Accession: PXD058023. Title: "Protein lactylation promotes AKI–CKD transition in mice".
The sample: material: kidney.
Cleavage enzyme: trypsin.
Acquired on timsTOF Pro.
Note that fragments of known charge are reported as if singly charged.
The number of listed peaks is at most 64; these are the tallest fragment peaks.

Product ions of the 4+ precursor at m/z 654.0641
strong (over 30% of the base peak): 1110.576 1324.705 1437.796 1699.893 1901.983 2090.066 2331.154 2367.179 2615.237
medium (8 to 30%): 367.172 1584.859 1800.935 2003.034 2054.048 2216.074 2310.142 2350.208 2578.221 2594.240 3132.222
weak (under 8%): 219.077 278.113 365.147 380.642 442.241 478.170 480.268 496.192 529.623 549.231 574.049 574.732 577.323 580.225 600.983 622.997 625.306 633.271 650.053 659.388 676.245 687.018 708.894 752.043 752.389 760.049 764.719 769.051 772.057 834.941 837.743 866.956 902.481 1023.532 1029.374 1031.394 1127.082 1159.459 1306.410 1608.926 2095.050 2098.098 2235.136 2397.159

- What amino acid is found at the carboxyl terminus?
  G, glycine.

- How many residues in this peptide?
  Length: 24 residues.

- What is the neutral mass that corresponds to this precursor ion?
  2612.227 Da, the result of (m/z minus 1.00728) times 4.

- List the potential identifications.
  DMGGYSTTTDFIK(+86.04)SVIGHLHPHGG
Estimated probability: 90%

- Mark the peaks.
  2367.179 -> y22 | 1324.705 -> y12 | 1901.983 -> y17 | 1699.893 -> y15 | 1110.576 -> y11 | 1437.796 -> y13 | 2090.066 -> y19 | 1800.935 -> y16 | 2003.034 -> y18 | 1584.859 -> y14 | 2310.142 -> y21 | 367.172 -> y4 | 625.306 -> y23^4 | 278.113 -> int(GGY) | 1029.374 -> b10 | 365.147 -> int(GGYS) | 219.077 -> a2 | 600.983 -> y16^3 | 2235.136 -> y20-H2O | 442.241 -> y12^3